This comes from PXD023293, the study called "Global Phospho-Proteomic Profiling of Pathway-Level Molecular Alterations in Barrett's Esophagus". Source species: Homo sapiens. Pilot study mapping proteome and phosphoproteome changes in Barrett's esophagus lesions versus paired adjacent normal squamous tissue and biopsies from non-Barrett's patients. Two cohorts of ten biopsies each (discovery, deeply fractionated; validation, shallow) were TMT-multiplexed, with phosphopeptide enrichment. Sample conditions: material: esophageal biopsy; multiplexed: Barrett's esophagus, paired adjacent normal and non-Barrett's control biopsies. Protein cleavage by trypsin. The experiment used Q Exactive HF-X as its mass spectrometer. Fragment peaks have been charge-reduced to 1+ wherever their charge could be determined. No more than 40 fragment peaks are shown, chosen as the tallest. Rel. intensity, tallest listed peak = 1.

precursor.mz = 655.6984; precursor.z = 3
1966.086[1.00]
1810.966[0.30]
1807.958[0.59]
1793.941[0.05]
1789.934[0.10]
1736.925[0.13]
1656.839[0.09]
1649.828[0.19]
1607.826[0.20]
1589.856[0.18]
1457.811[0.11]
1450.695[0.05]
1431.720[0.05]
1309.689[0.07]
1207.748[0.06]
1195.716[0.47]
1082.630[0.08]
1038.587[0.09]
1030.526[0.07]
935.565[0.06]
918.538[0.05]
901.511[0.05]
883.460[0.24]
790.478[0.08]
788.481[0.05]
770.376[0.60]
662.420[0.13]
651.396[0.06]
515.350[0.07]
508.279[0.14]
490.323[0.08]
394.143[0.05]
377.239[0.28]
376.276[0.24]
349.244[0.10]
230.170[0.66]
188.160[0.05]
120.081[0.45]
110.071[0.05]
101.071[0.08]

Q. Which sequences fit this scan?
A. [+229.1629]-FMFDLFQQFRK[+229.1629]
Match confidence: 0.99
Other candidates: none close

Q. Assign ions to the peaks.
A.
y1: 376.276
y5: 935.565
y6: 1082.630
y7: 1195.716
y9: 1457.811
b1: 377.239
b2: 508.279
b4: 770.376
b5: 883.460
b6: 1030.526
y2-NH3: 515.350
y3-NH3: 662.420
y4-NH3: 790.478
y5-NH3: 918.538
a1: 349.244
int. MFD: 394.143
Q immonium: 101.071
F immonium: 120.081
whole tag: 230.170

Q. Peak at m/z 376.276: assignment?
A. The peak at m/z 376.276 comes from y1, that is, the last residue (K), charge 1+.